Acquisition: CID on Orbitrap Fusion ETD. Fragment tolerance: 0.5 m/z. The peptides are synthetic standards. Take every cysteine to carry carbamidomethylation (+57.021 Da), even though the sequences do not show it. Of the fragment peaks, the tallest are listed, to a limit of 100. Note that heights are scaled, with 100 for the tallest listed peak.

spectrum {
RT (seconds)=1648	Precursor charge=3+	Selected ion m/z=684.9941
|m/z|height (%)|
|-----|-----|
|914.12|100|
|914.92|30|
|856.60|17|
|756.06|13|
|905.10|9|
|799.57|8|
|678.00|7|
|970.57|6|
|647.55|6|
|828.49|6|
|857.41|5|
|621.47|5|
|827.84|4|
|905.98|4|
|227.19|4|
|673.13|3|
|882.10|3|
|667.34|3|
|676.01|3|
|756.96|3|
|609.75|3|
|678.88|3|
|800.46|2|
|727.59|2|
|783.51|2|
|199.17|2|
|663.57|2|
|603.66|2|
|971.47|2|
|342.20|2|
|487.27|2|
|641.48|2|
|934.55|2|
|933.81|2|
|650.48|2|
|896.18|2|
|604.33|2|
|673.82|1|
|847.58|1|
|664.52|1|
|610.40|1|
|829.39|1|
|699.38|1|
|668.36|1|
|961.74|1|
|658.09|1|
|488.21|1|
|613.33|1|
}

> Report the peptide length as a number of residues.
Number of residues: 20.

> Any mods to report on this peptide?
Yes. To be listed: oxidation on M10.

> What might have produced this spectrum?
ILDGGSGVIM[Oxidation]EHPGEESPGR
P(correct): 0.99
Close rivals: none

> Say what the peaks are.
199.17  a2
227.19  b2
342.20  b3
621.47  y11²⁺
678.00  y12²⁺
727.59  y13²⁺
756.06  y14²⁺
799.57  y15²⁺
827.84  y16²⁺
856.60  y17²⁺
905.10  y18-H2O²⁺
914.12  y18²⁺
970.57  y19²⁺

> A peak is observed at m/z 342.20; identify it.
m/z 342.20 is identified as b3, representing the first 3 residues (ILD), charge 1+.

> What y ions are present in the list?
y11, y12, y13, y14, y15, y16, y17, y18 and y19.